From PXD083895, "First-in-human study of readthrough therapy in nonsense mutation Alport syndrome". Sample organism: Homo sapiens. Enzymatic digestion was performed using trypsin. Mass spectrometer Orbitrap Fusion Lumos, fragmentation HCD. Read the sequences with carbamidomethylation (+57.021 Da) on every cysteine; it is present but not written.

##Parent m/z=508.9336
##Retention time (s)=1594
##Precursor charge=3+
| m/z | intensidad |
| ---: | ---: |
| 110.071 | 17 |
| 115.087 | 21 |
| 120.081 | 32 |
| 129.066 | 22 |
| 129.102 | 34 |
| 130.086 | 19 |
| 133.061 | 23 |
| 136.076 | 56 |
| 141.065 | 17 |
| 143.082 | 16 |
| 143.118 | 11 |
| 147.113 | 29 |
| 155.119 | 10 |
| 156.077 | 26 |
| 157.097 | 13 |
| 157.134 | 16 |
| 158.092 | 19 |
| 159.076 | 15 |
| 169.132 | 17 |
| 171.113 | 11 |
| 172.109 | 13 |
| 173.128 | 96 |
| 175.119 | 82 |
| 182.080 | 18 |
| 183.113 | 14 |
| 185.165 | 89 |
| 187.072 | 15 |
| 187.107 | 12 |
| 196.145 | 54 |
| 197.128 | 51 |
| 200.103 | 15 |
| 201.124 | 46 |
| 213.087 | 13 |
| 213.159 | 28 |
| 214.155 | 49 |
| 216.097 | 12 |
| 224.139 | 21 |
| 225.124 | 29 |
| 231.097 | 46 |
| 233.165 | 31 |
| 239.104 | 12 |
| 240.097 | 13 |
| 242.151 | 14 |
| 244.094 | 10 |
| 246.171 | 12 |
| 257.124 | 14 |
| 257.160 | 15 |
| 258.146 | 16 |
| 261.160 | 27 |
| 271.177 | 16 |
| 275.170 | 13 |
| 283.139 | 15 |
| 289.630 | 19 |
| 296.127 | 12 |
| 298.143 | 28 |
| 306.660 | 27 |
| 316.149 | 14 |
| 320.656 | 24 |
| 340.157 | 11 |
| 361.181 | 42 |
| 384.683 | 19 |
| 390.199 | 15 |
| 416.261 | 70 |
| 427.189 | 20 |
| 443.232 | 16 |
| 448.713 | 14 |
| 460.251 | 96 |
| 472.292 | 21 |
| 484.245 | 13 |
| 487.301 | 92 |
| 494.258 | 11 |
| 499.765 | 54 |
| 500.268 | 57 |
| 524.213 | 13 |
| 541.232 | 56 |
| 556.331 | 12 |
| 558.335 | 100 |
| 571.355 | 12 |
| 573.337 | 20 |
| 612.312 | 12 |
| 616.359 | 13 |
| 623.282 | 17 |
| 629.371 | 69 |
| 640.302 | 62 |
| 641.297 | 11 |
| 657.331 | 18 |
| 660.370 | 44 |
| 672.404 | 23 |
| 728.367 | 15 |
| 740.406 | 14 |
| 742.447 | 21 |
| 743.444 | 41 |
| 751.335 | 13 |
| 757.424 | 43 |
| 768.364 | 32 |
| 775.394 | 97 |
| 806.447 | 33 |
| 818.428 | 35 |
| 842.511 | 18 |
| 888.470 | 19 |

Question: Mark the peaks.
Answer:
  157.097 a2
  158.092 y1-NH3
  175.119 y1
  200.103 internal-AAG
  271.177 y2-NH3
  416.261 y4
  427.189 b4
  487.301 y5
  524.213 b5-NH3
  541.232 b5
  558.335 y6
  612.312 a6
  623.282 b6-NH3
  629.371 y7
  640.302 b6
  740.406 y8-NH3
  751.335 b7-NH3
  757.424 y8
  768.364 b7

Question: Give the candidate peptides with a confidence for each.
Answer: SPNQNVQQAAAGALR (98%)
Probably mixed in: QLDSIVGER [z=2] - b2 242.151, y3 361.181, y4 460.251, y5 573.337, y6 660.370, y7 775.394